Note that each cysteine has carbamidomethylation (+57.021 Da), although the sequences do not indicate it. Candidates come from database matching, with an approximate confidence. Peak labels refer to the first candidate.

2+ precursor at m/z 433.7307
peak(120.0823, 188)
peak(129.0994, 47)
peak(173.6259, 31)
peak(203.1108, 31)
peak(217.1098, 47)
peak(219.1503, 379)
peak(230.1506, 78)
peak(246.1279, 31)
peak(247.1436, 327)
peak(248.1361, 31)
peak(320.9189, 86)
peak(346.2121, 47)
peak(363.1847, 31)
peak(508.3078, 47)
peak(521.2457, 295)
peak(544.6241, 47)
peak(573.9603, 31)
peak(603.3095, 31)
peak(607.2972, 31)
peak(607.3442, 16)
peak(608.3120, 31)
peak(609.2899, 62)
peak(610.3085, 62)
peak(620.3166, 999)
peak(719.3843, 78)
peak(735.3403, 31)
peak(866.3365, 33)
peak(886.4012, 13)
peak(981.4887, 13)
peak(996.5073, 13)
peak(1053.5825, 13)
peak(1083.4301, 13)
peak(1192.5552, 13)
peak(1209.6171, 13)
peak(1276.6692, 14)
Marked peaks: 620.3166 is y5, 219.1503 is a2, 247.1436 is b2, 521.2457 is y4, 120.0823 is imm F, 719.3843 is y6, 346.2121 is b3
Potential peptides:
- FVVSMQR (85%)
Neutral mass: 865.447 Da; Residues whose order the peaks leave open: S4-R7

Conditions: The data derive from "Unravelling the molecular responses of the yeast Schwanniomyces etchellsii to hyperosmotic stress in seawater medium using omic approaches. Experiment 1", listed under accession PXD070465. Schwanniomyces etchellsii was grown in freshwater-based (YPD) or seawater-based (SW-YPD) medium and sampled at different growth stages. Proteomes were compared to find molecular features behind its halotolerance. The sample: organism: Schwanniomyces etchellsii; strain: CECT 11406; material: yeast cells. Enzymatic digestion was performed using trypsin. Which instrument? TripleTOF 6600+.